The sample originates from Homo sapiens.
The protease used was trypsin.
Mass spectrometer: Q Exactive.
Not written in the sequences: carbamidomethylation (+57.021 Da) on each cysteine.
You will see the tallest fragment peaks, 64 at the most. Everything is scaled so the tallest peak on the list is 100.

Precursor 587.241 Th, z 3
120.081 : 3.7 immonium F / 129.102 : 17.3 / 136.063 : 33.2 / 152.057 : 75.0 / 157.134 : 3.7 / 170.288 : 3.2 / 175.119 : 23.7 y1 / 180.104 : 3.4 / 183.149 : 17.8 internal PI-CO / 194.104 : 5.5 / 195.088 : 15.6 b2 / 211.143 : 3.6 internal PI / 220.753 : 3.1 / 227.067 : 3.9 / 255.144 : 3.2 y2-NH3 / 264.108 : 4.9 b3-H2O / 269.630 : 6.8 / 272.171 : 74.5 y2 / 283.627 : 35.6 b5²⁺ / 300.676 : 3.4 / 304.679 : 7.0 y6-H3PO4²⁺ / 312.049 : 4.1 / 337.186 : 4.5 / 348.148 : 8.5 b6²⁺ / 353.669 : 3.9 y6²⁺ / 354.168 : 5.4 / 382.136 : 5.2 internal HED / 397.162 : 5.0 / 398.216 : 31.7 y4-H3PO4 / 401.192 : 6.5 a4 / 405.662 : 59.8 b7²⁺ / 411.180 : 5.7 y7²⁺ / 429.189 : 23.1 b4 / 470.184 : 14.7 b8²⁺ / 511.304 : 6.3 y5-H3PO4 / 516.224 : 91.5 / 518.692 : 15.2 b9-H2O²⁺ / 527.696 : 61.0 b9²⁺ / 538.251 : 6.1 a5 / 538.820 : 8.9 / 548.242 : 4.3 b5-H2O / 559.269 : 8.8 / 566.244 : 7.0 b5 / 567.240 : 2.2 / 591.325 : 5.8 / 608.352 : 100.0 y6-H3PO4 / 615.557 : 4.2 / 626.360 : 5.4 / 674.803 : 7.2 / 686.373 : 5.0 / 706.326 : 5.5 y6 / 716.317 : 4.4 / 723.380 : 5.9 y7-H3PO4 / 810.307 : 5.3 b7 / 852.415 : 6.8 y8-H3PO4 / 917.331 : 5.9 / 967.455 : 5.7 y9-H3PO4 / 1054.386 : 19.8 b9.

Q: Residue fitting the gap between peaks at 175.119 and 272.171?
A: Gap: 97.052 | Match: proline (P) | Residue mass: 97.053

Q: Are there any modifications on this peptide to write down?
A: Yes; phosphorylation on S13.

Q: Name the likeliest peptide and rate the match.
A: HGSFHEDEDPIGS[+79.9663]PR
Probability: 99%